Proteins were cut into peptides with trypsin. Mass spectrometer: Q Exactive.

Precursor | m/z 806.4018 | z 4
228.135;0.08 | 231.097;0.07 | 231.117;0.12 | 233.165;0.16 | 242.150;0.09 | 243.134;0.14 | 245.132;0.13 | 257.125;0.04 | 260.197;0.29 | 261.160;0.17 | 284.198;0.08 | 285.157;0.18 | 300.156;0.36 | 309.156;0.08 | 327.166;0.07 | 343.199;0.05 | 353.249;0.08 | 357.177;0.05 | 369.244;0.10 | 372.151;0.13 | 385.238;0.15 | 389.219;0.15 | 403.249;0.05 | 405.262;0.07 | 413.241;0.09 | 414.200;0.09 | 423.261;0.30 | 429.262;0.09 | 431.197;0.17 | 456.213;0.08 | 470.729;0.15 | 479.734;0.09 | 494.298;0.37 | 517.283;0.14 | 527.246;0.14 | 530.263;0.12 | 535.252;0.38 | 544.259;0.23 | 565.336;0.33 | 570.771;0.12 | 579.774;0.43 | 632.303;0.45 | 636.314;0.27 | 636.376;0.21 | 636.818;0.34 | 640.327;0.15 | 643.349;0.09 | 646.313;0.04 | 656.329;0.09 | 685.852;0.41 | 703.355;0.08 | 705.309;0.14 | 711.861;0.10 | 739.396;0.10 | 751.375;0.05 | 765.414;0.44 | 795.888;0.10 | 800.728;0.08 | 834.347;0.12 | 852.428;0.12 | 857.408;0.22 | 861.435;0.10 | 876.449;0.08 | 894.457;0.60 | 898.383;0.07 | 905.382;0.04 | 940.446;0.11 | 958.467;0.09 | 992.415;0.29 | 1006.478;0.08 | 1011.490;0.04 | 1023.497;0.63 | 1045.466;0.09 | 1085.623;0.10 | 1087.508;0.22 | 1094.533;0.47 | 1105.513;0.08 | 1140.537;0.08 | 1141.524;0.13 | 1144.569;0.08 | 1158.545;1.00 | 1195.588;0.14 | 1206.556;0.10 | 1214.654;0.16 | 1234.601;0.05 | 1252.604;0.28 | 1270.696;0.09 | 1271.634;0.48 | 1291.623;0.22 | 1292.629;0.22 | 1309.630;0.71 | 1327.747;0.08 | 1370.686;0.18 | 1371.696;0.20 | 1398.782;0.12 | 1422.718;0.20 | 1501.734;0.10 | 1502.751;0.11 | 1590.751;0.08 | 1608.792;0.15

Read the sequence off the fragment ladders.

Converting the precursor at m/z 806.4018 (4+) to neutral mass gives 3221.578 Da.

y ladder (C-terminus first), start = water + proton (19.018):
y2 260.197: +241.179 = a gap that could be K + L/I
y3 423.261: +163.064 = Y
y4 494.298: +71.037 = A
y5 565.336: +71.038 = A
y6 636.376: +71.040 = A
y7 765.414: +129.038 = E
y8 894.457: +129.043 = E
y9 1023.497: +129.040 = E
y10 1094.533: +71.036 = A
y11 1195.588: +101.055 = T
y12 1252.604: +57.016 = G
y13 1309.630: +57.026 = G
y14 1422.718: +113.088 = L/I
y(n) 1608.792: +186.074 = a gap that could be W, or A + D, or E + G
The whole peptide (MH+) lies 1613.79 above the last y ion, matching an unassigned stretch

The b ladder begins at 1.007 (a proton) and is read from the N-terminus:
b2 261.160: +260.153 = a gap that could be F + L/I
b3 389.219: +128.059 = Q
b4 517.283: +128.064 = Q
b5 632.303: +115.020 = D
b7 857.408: +225.105 = a gap that could be P + Q
b8 958.467: +101.059 = T
b9 1087.508: +129.041 = E
b10 1158.545: +71.037 = A
b11 1271.634: +113.089 = L/I
b12 1370.686: +99.052 = V
b13 1501.734: +131.048 = M

Between the cleavages of b 1501.734 and y 1608.792, by the precursor mass: 113.07 = L/I

These steps get as far as <gap 260.153>QQD<gap 225.105>TEALVML<gap 186.074>LGGTAEEEAAAY<gap 241.179>, leaving the gaps open. L stands for leucine or isoleucine, which have the same mass.

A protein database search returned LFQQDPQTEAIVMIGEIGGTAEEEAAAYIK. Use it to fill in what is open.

260.153: LF, 260.152 by calculation
225.105: PQ, 225.111 by calculation
186.074: GE, 186.064 by calculation
241.179: IK, 241.179 by calculation
The peptide's calculated mass is 3221.580 Da.

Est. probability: 0.99
Peak identities: {"y2": 260.197, "y3": 423.261, "y4": 494.298, "y5": 565.336, "y6": 636.376, "y7": 765.414, "y8": 894.457, "y9": 1023.497, "y10": 1094.533, "y11": 1195.588, "y12": 1252.604, "y13": 1309.630, "y14": 1422.718, "y14^2": 711.861, "y16": 1608.792, "y17^2": 861.435, "b2": 261.160, "b3": 389.219, "b4": 517.283, "b5": 632.303, "b7": 857.408, "b8": 958.467, "b9": 1087.508, "b10": 1158.545, "b11": 1271.634, "b12": 1370.686, "b13": 1501.734, "y8-H2O": 876.449, "y9-NH3": 1006.478, "y12-H2O": 1234.601, "y13-H2O": 1291.623, "y13-H2O^2": 646.313, "y14-NH3^2": 703.355, "y16-H2O": 1590.751, "y16-H2O^2": 795.888, "y17-H2O^2": 852.428, "b8-H2O": 940.446, "b10-H2O": 1140.537, "b10-NH3": 1141.524, "a2": 233.165, "internal-IGG": 228.135, "internal-TE": 231.097, "internal-VM": 231.117, "internal-EI": 243.134, "internal-MI": 245.132, "internal-QQ": 257.125, "internal-AIV": 284.198, "internal-IGE": 300.156, "internal-PQT-H2O": 309.156, "internal-PQT": 327.166, "internal-GEIG": 357.177, "internal-QQD": 372.151, "internal-EAIV": 413.241, "internal-MIGE": 431.197, "internal-PQTE": 456.213, "internal-PQTEA": 527.246, "internal-PQTEAI": 640.327, "y13-H2O isotope": 1292.629, "b12 isotope": 1371.696, "b13 isotope": 1502.751}